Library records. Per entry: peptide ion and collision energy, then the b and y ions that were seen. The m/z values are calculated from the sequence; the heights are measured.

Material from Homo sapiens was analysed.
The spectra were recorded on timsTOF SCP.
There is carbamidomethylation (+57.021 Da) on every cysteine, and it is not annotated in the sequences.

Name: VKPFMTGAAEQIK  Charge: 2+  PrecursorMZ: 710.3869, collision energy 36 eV
228.171 23 b2
260.197 19 y2
388.255 28 y3
472.292 33 b4
517.298 16 y4
588.335 23 y5
603.332 15 b5
659.372 20 y6
704.380 8 b6
716.394 53 y7
817.441 36 y8
832.439 22 b8
903.476 19 b9
948.482 43 y9
1032.518 10 b10
1095.550 22 y10
1160.577 14 b11
1192.603 100 y11

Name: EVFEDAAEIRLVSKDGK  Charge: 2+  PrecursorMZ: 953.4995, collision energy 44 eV
319.161 28 y3
376.187 79 b3
447.256 74 y4
691.293 66 b6
1015.626 100 y9

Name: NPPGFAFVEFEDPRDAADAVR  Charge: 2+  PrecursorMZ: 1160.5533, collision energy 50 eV
345.224 100 y3
602.326 54 y6
731.351 34 b7
959.462 17 b9
970.506 82 y9
1085.533 28 y10
1350.600 15 b12

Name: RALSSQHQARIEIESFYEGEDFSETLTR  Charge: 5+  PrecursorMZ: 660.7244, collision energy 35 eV
276.167 21 y2
341.230 15 b3
389.251 31 y3
390.709 16 b7++
490.298 99 y4
568.308 34 b10++
619.341 56 y5
624.850 19 b11++
643.352 16 b6
689.371 43 b12++
706.373 100 y6
745.913 24 b13++
780.411 9 b7
810.434 41 b14++
853.441 34 y7
853.950 31 b15++
908.470 4 b8
927.484 32 b16++
968.468 12 y8
979.507 9 b9
1009.016 25 b17++
1073.537 5 b18++
1097.511 8 y9
1102.048 22 b19++
1154.532 12 y10
1166.569 20 b20++
1283.575 10 y11

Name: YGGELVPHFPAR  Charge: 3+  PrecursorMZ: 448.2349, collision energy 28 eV
278.114 18 b3
314.172 23 y5++
343.209 38 y3
362.698 33 y6++
412.232 27 y7++
490.277 25 y4
590.317 27 y11++
627.336 16 y5
724.389 100 y6
823.457 14 y7
936.541 16 y8
1065.584 11 y9

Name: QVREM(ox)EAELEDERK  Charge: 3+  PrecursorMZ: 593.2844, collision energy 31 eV
303.214 21 y2
330.660 7 b5++
338.667 30 y5++
384.235 29 b3
395.182 44 b6++
395.209 50 y6++
430.700 100 b7++
432.257 96 y3
459.730 46 y7++
495.221 40 b8++
495.249 32 y8++
513.278 24 b4
547.283 39 y4
551.763 28 b9++
559.770 42 y9++
633.288 59 y10++
660.313 26 b5
676.326 94 y5
775.859 44 y12++
789.356 43 b6
789.410 32 y6
825.394 36 y13++
860.393 25 b7
918.453 19 y7
989.436 38 b8
989.490 17 y8
1102.520 12 b9

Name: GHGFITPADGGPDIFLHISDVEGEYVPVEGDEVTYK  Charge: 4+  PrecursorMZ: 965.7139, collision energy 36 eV
310.176 7 y2
391.203 13 b8++
399.178 11 b4
411.224 3 y3
510.292 4 y4
512.262 8 b5
568.777 100 y10++
611.778 9 b13++
613.309 5 b6
618.311 16 y11++
639.335 11 y5
668.320 10 b14++
699.843 7 y12++
741.854 8 b15++
764.364 6 y13++
781.399 7 b8
798.396 11 b16++
811.383 9 y7
866.926 12 b17++
896.426 5 b9
923.468 10 b18++
940.426 10 y8
966.984 8 b19++
1039.494 7 y9
1074.031 10 b21++
1136.547 20 y10
1138.553 8 b22++
1167.063 7 b23++
1222.549 1 b13
1231.585 9 b24++
1235.615 6 y11
1313.116 1 b25++
1362.651 8 b26++